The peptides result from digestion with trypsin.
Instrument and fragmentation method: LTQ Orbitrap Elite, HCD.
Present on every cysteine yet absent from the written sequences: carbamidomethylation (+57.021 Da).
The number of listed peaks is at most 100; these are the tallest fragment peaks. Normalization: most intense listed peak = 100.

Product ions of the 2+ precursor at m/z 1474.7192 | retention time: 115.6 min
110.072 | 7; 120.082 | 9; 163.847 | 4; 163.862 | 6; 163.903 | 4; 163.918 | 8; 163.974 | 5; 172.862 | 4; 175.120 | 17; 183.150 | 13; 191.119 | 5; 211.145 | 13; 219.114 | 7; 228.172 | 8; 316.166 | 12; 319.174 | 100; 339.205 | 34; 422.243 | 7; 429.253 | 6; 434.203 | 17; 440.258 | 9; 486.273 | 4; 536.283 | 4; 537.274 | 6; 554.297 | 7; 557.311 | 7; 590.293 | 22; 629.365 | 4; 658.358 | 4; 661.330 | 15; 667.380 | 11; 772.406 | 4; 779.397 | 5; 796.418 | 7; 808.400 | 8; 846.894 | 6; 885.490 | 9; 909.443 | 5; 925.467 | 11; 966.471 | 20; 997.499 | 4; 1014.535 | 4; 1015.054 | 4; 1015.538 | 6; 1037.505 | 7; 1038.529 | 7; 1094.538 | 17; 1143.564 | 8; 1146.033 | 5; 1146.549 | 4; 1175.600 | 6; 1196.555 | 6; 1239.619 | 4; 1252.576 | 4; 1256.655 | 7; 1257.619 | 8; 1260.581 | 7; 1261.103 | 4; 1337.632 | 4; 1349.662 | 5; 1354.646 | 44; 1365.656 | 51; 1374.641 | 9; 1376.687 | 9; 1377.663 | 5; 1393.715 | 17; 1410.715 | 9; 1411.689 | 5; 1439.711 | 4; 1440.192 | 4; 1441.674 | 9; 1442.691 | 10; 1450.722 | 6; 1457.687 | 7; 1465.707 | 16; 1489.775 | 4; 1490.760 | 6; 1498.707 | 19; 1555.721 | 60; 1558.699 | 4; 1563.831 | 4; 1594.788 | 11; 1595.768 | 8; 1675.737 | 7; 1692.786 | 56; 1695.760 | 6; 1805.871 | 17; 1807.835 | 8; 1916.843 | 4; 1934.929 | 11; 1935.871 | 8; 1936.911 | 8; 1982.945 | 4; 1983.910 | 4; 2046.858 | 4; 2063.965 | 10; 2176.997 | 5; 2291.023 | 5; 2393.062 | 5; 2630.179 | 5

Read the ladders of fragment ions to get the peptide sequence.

At charge 2+, a precursor m/z of 1474.7192 gives a neutral mass of 2947.424 Da.

y series, reading in from the C-terminus, initial value water plus a proton (19.018):
y1 175.120: +156.102 = R
y3 319.174: +144.054 = possibly G + S
y4 434.203: +115.029 = D
y(n) 590.293: +156.090 = possibly R, or G + V
y(n) 661.330: +71.037 = A
y(n) 808.400: +147.070 = F
y(n) 909.443: +101.043 = T
y(n) 966.471: +57.028 = G
y(n) 1037.505: +71.034 = A
y(n) 1094.538: +57.033 = G
y(n) 1354.646: +260.108 = possibly L/I + M(+15.99), or P + Y
y(n) 1441.674: +87.028 = S
y(n) 1498.707: +57.033 = G
y(n) 1555.721: +57.014 = G
y(n) 1692.786: +137.065 = H
y(n) 1805.871: +113.085 = L/I
y(n) 1934.929: +129.058 = E
y(n) 2063.965: +129.036 = E
From the last y ion to the whole peptide (MH+): 884.47 = an unassigned stretch

b ions: N-terminus first, starting mass one proton (1.007):
b2 219.114: +218.107 = possibly A + F
b3 316.166: +97.052 = P
b4 429.253: +113.087 = L/I
b5 557.311: +128.058 = Q
b6 658.358: +101.047 = T
b7 772.406: +114.048 = N
b8 885.490: +113.084 = L/I
b9 1014.535: +129.045 = E
b10 1143.564: +129.029 = E
b11 1256.655: +113.091 = L/I
b12 1393.715: +137.060 = H
b13 1450.722: +57.007 = G
b15 1594.788: +144.066 = possibly G + S
b(n) 1982.945: +388.157 = an unassigned stretch

Putting the steps together: <218.107>PLQTNLEELHGGS<260.108>GAGTFA<156.090>D<144.054>R. This is not a full sequence. I and L are not distinguished.

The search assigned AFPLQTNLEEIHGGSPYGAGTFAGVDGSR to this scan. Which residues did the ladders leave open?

218.107: AF, 218.106 by calculation
260.108: PY, 260.116 by calculation
156.090: GV, 156.090 by calculation
144.054: GS, 144.053 by calculation
Its calculated mass is 2947.410 Da, and the precursor gives 2947.424.

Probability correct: 0.99
Ion assignments: 110.07 [imm. H] | 120.08 [imm. F] | 175.12 [y1] | 183.15 [internal PL-28] | 191.12 [a2] | 211.15 [internal PL] | 219.11 [b2] | 316.17 [b3] | 319.17 [y3] | 339.21 [internal PLQ] | 429.25 [b4] | 434.20 [y4] | 486.27 [internal FPLQ] | 554.30 [internal PLQTN] | 557.31 [b5] | 590.29 [y6] | 658.36 [b6] | 661.33 [y7] | 667.38 [internal PLQTNL] | 772.41 [b7] | 808.40 [y8] | 846.89 [y18^2+] | 885.49 [b8] | 909.44 [y9] | 966.47 [y10] | 997.50 [b9-17] | 1014.54 [b9] | 1037.51 [y11] | 1094.54 [y12] | 1143.56 [b10] | 1146.03 [y23^2+] | 1196.56 [y24^2+] | 1239.62 [b11-17] | 1256.66 [b11] | 1260.58 [y25^2+] | 1337.63 [y14-17] | 1354.65 [y14] | 1365.66 [y27^2+] | 1376.69 [b12-17] | 1393.72 [b12] | 1441.67 [y15] | 1450.72 [b13] | 1465.71 [parent-18^2+] | 1489.78 [b14-18] | 1490.76 [b14-17] | 1498.71 [y16] | 1555.72 [y17] | 1594.79 [b15] | 1675.74 [y18-17] | 1692.79 [y18] | 1805.87 [y19] | 1934.93 [y20] | 1982.95 [b19] | 2063.97 [y21]